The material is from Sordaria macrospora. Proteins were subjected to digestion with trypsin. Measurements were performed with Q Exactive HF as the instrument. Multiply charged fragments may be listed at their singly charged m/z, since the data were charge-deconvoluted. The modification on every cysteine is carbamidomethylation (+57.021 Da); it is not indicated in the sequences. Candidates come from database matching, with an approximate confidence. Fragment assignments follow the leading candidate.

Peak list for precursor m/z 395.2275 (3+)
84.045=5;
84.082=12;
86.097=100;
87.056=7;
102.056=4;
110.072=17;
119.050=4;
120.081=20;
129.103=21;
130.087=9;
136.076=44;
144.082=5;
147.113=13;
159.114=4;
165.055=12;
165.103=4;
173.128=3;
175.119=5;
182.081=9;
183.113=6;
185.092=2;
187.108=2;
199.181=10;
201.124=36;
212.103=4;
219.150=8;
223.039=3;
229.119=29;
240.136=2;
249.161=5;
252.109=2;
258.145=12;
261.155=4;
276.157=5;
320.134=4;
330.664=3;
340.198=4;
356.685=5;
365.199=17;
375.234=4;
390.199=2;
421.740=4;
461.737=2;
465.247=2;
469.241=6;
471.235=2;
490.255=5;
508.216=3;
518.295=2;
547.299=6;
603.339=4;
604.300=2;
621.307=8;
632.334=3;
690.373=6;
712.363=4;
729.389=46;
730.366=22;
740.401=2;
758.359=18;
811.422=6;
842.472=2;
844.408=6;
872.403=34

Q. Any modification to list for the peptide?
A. No reportable modification.

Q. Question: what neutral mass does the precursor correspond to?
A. The value is 1182.661 Da, the product of (m/z − 1.00728) and 3.

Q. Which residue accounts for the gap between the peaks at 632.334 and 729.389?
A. Gap 97.055: proline (P), residue mass 97.053.

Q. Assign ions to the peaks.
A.
ion	m/z
imm L/I	86.097
y6	729.389
a2	201.124
b2	229.119
y1-H2O	129.103
y6^2	365.199
y1	147.113
imm K-NH3	84.082
internal KE	258.145
y1-NH3	130.087
imm N	87.056
internal PNKE	469.241
imm E-H2O	84.045
y6-NH3^2	356.685
y2	261.155
y7^2	421.740
internal PNK	340.198
imm E	102.056
internal PN	212.103
y6-NH3	712.363
y5	632.334
y4	518.295
internal KE-H2O	240.136
y7	842.472
y3	390.199

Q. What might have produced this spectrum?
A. IDIIPNKENK
P(correct): 0.99
Other candidates: -

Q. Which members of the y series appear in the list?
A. y1, y2, y3, y4, y5, y6 and y7.